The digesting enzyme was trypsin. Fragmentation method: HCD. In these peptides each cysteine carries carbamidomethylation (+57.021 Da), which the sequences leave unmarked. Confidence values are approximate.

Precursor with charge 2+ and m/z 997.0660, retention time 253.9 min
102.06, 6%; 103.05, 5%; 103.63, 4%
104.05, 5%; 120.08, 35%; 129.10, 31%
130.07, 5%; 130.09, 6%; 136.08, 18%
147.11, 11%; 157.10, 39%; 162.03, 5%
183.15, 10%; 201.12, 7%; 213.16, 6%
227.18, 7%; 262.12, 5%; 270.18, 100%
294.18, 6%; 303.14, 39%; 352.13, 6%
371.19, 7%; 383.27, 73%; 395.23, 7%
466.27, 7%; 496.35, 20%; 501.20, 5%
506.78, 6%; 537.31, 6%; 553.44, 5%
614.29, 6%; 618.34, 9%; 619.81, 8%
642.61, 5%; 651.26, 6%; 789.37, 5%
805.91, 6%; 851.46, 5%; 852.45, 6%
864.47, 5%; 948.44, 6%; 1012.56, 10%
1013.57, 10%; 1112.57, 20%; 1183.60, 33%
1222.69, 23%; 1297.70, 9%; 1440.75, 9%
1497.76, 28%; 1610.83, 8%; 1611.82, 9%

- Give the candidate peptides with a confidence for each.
  [+43.0058]-ILIIGGSIANFTNVAATFK
Assignment confidence: 0.99
Runners-up: nothing close

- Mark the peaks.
  120.08 = F immonium, 129.10 = a1, 130.09 = y1-NH3, 147.11 = y1, 157.10 = b1, 201.12 = int SI, 227.18 = int LI, 262.12 = int NF, 270.18 = b2, 294.18 = y2, 383.27 = b3, 395.23 = y3, 466.27 = y4, 496.35 = b4, 537.31 = y5, 851.46 = y8, 1112.57 = y10, 1183.60 = y11, 1440.75 = y14, 1497.76 = y15, 1610.83 = y16, 1611.82 = y16 M+1